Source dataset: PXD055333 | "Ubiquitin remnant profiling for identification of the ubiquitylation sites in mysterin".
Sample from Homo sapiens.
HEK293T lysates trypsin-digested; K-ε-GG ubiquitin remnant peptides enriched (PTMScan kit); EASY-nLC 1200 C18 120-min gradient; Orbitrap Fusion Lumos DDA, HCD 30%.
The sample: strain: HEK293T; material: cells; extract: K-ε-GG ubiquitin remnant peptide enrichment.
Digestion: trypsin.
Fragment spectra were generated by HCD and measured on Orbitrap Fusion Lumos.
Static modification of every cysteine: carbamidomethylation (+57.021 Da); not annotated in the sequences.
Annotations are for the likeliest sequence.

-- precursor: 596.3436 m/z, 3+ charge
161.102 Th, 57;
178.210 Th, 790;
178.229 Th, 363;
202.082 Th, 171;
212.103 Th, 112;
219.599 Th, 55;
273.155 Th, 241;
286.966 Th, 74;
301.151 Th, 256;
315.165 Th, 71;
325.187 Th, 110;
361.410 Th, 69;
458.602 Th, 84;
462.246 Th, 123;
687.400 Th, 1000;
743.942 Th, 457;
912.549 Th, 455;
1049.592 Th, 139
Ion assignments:
- 912.55: y7
- 687.40: y11(2+)
- 743.94: y12(2+)
- 202.08: b3
- 301.15: b4
- 273.16: a4
- 212.10: int PN
- 325.19: int LPN
- 462.25: int PNIH
Peptide candidates:
1. SGGVLPNIHPELLAK[GG]K (confidence 80%)
2. SGGVLPNIHPELLAKK[GG] (confidence 10%)
Protein match: Core histone macro-H2A.1 (MACROH2A1, O75367)
Protein positions: 102-117
Species: Homo sapiens